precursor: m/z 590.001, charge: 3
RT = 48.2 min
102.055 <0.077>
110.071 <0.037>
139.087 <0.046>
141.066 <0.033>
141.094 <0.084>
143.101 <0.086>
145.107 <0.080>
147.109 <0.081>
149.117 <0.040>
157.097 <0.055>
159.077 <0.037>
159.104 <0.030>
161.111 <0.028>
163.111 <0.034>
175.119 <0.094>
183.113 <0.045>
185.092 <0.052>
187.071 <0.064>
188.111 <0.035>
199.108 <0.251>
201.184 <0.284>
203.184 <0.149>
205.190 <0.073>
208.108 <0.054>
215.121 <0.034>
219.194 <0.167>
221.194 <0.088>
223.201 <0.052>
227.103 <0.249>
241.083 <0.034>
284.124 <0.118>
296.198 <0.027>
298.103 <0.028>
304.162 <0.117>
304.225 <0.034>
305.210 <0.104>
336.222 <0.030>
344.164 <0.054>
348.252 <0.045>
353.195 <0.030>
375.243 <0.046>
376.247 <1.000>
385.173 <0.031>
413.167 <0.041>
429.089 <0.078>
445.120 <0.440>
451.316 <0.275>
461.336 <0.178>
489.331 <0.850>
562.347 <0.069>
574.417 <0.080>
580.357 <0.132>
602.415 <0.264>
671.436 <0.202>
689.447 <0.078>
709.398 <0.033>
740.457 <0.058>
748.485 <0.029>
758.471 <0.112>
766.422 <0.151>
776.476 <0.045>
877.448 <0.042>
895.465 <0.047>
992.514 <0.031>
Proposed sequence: [iTRAQ8plex]-ALLSSPEGEEK[iTRAQ8plex]
ID confidence: very high, 99%
Not ruled out: n/a
Mods: an iTRAQ 8-plex tag on the N-terminus and an iTRAQ 8-plex tag on K11
Formula: C63[13C]14H130N18[15N]2O26
Calculated monoisotopic mass: 1766.9876 Da
Share of listed intensity explained: 64%
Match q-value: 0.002
Source protein: RCR-type E3 ubiquitin transferase (Mycbp2, A0A8I6A2N3)
Location: 4118-4128
Measured neutral mass: 1766.981 Da
Residues the ladder does not order: none
Labelled peaks:
imm. E	102.06
internal SP-CO	157.10
internal EG-CO	159.08
internal SP	185.09
internal EG	187.07
internal PE-CO	199.11
internal PE	227.10
internal PEG	284.12
intact tag	305.21
a1	348.25
b1	376.25
internal PEGE	413.17
y1	451.32
a2	461.34
b2	489.33
y2-H2O	562.35
a3	574.42
y2	580.36
b3	602.42
b4-H2O	671.44
b4	689.45
y3	709.40
a5	748.49
b5-H2O	758.47
y4	766.42
b5	776.48
y5-H2O	877.45
y5	895.47
y6	992.51

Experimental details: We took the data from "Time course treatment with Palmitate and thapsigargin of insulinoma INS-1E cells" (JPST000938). The sample material stems from Rattus rattus. The sample: material: INS-1E insulinoma cells; strain: INS-1E. The digesting enzyme was trypsin. Instrument: LTQ Orbitrap Velos, HCD.